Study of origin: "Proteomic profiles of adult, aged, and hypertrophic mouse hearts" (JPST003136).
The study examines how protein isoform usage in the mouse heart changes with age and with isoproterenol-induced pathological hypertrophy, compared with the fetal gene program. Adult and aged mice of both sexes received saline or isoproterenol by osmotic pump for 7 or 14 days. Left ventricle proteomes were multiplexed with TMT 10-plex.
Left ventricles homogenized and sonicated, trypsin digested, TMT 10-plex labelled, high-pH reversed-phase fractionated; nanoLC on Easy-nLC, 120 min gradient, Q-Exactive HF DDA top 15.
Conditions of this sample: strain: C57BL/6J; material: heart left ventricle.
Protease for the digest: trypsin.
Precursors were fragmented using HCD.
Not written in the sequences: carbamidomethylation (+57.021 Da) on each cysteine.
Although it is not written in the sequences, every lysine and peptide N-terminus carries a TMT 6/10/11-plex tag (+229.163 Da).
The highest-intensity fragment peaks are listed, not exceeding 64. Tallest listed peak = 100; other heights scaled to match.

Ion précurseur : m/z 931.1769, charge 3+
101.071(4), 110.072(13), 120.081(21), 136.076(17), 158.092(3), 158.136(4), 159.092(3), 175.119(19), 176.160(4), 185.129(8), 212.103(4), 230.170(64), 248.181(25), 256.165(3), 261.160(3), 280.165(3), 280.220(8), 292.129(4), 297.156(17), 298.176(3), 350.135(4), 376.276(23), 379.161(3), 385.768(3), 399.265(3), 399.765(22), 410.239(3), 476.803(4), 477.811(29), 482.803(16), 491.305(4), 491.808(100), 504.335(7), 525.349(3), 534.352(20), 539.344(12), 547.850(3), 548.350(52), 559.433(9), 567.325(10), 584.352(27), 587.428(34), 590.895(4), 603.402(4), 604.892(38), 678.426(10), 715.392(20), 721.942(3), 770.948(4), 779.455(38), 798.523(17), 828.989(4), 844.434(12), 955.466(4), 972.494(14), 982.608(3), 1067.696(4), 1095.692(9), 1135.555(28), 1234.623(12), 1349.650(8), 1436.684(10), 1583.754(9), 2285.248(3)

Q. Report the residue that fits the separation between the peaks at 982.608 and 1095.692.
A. The interval measures 113.084 and matches leucine or isoleucine (L/I), residue mass 113.084.

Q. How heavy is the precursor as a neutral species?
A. The m/z less the proton mass (1.00728), all multiplied by 3, is 2790.509 Da.

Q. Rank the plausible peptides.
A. {"KPNPSLLFSDVYQEMPAQLR": 0.99}

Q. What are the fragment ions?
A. y1 at 175.119, y5 at 584.352, y6 at 715.392, y7 at 844.434, y8 at 972.494, y9 at 1135.555, y10 at 1234.623, y11 at 1349.650, y12 at 1436.684, y13 at 1583.754, b1 at 587.428, b3 at 798.523, b3^2 at 399.765, b5 at 982.608, b5^2 at 491.808, b6 at 1095.692, b6^2 at 548.350, b7^2 at 604.892, b8^2 at 678.426, b9^2 at 721.942, b10^2 at 779.455, b11^2 at 828.989, y1-NH3 at 158.092, y5-NH3 at 567.325, y8-NH3 at 955.466, b5-H2O^2 at 482.803, b6-H2O^2 at 539.344, b10-NH3^2 at 770.948, a1 at 559.433, a6 at 1067.696, int PN at 212.103, int LF at 261.160, int PSL-H2O at 280.165, int YQ at 292.129, int PAQ at 297.156, int PSL at 298.176, int FSD at 350.135, int PAQL at 410.239, Q immonium at 101.071, F immonium at 120.081, Y immonium at 136.076, cleaved tag at 230.170

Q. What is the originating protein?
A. 2-oxoisovalerate dehydrogenase subunit alpha, mitochondrial (Bckdha, P50136), residues 399 to 418.

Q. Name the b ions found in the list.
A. b1, b3, b5, b6, b7, b8, b9, b10 and b11.

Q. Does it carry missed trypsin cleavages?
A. It has none.

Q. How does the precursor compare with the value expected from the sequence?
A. A theoretical m/z of 931.1787 puts the error at -2.0 ppm.